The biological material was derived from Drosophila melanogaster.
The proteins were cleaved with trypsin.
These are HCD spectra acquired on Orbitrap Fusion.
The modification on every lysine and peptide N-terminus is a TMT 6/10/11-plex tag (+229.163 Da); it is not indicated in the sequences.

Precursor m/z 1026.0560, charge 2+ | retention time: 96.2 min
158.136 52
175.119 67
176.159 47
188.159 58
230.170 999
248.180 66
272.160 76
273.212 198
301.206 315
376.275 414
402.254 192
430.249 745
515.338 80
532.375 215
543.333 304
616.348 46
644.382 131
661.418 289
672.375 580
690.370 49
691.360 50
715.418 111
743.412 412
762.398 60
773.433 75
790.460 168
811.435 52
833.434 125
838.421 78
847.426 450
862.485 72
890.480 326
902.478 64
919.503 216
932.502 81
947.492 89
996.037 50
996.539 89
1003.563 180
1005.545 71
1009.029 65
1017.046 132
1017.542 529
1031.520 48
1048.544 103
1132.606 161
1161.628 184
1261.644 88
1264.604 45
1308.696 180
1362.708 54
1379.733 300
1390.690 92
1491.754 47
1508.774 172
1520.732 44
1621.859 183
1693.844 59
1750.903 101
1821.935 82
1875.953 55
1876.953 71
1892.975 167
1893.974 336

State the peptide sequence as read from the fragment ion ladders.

In neutral form, the 2+ precursor at m/z 1026.0560 has a mass of 2050.097 Da.

y series from the C-terminal end, starting value H2O + H+ (19.018):
y1 376.275: +357.257 = K(+229.16)
y2 532.375: +156.100 = R
y3 661.418: +129.043 = E
y4 790.460: +129.042 = E
y5 919.503: +129.043 = E
y6 1048.544: +129.041 = E
y7 1161.628: +113.084 = L/I
y8 1308.696: +147.068 = F
y9 1379.733: +71.037 = A
y10 1508.774: +129.041 = E
y11 1621.859: +113.085 = L/I
y12 1750.903: +129.044 = E
Last y ion to MH+: 300.20 = A with the terminal +229.16

b ladder as read from the N-terminus, with a proton (1.007) as the base:
b1 301.206: +300.199 = A with the terminal +229.16
b2 430.249: +129.043 = E
b3 543.333: +113.084 = L/I
b4 672.375: +129.042 = E
b5 743.412: +71.037 = A
b6 890.480: +147.068 = F
b7 1003.563: +113.083 = L/I
b8 1132.606: +129.043 = E
b9 1261.644: +129.038 = E
b10 1390.690: +129.046 = E
What remains between the final b ion and the whole peptide (MH+, less water)? 642.40 = a gap that this step does not resolve

The peptide comes out as AELEAFLEEEERK, calculated mass 2050.099 Da. The ladders do not distinguish L from I.

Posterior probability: 0.99
Fragment ions: whole tag 230.170; a1 273.212; b1 301.206; y1 376.275; a2 402.254; b2 430.249; a3 515.338; y2 532.375; b3 543.333; a4 644.382; y3 661.418; b4 672.375; y9^2 690.370; a5 715.418; b5 743.412; y4-NH3 773.433; y4 790.460; y11^2 811.435; b12^2 838.421; a6 862.485; b6 890.480; y5-NH3 902.478; y5 919.503; b7 1003.563; precursor-H2O^2 1017.046; precursor-NH3^2 1017.542; y6-NH3 1031.520; y6 1048.544; b8 1132.606; y7 1161.628; b9 1261.644; y8 1308.696; y9-NH3 1362.708; y9 1379.733; b10 1390.690; y10-NH3 1491.754; y10 1508.774; y11 1621.859; y12 1750.903